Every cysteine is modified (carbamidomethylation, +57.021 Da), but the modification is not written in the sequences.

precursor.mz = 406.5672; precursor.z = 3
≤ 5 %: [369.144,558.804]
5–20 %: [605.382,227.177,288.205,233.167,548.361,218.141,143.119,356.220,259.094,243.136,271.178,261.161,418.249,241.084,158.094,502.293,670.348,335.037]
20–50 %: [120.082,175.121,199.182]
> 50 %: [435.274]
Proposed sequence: LLEEQGIFLR, almost certain, 99%
PTMs: none | Chemical formula: C56H92N14O16 | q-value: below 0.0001 | Measured neutral mass: 1216.680 Da | Residues whose order the peaks leave open: E4-Q5
Matched peaks: 435.274 [y3], 120.082 [imm. F], 175.121 [y1], 199.182 [a2], 605.382 [y5], 227.177 [b2], 288.205 [y2], 233.167 [internal IF-CO], 548.361 [y4], 218.141 [y3 2+], 356.220 [b3], 259.094 [internal EE], 243.136 [internal LE], 271.178 [y2-NH3], 261.161 [internal IF], 418.249 [y3-NH3], 241.084 [internal EE-H2O], 158.094 [y1-NH3], 670.348 [b6]

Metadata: Digestion enzyme: trypsin. Fragmentation by HCD; spectra measured on Orbitrap Exploris 480.